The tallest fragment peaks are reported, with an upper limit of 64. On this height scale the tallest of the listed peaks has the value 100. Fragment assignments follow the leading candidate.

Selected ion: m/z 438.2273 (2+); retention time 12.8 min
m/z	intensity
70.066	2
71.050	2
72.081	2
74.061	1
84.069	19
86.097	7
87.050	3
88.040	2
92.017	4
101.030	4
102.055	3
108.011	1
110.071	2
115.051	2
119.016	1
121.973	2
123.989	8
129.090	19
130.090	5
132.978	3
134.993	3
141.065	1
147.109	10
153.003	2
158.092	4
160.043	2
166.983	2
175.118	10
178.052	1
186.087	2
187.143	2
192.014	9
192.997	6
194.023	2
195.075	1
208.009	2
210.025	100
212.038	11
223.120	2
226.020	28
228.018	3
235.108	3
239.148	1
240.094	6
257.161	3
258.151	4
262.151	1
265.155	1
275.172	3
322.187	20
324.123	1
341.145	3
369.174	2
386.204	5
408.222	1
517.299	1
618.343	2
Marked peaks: 74.061 = Imm-T, 86.097 = Imm-L/I, 102.055 = a1, 240.094 = b2-H2O, 257.161 = y2-H2O, 275.172 = y2, 341.145 = b3-H2O, 386.204 = y3-H2O, 517.299 = y4, 618.343 = y5
Putative IDs:
- EQTLEQK, probability 0.90
Modified residues: none
Calculated monoisotopic mass: 874.4396 Da
Cleavages seen: 3 of 6
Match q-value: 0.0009
Taxon: Streptococcus pneumoniae
Order taken from the database: E1-Q2, L4-E5, Q6-K7

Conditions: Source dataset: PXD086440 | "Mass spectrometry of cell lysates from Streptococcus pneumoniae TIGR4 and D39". The study's record names Streptococcus pneumoniae TIGR4 and Streptococcus pneumoniae D39. The sample: strain: TIGR4; genotype: wild type; material: cell lysate; extract: size-exclusion fractions 4-5, >10 kDa, SDS-PAGE band. Digestion was done with trypsin. Instrument of acquisition: Q Exactive HF.